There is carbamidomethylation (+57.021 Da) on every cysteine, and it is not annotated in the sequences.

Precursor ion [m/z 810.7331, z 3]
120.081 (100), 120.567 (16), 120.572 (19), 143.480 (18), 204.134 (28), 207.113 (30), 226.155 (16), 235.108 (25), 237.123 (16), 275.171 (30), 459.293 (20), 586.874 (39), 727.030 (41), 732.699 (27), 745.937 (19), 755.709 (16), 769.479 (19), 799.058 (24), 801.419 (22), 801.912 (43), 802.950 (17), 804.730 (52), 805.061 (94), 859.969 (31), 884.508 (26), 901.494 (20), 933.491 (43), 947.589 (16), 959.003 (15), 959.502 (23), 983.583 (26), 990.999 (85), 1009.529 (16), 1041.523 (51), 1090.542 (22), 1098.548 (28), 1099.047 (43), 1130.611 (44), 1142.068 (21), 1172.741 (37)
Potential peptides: no confident match
Measured neutral mass: 2429.177 Da

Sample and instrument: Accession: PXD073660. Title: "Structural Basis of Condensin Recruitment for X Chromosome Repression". This one is from Caenorhabditis elegans. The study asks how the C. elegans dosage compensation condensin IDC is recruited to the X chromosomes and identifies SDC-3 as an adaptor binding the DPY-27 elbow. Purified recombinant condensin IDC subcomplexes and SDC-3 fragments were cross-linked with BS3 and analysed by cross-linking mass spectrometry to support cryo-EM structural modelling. Recorded for this sample: treatment: BS3 cross-linking; dose: 0.5 mM BS3; extract: in-gel trypsin digest of cross-linked bands. Peptides were generated by digestion with trypsin. For these measurements the instrument was Orbitrap Ascend.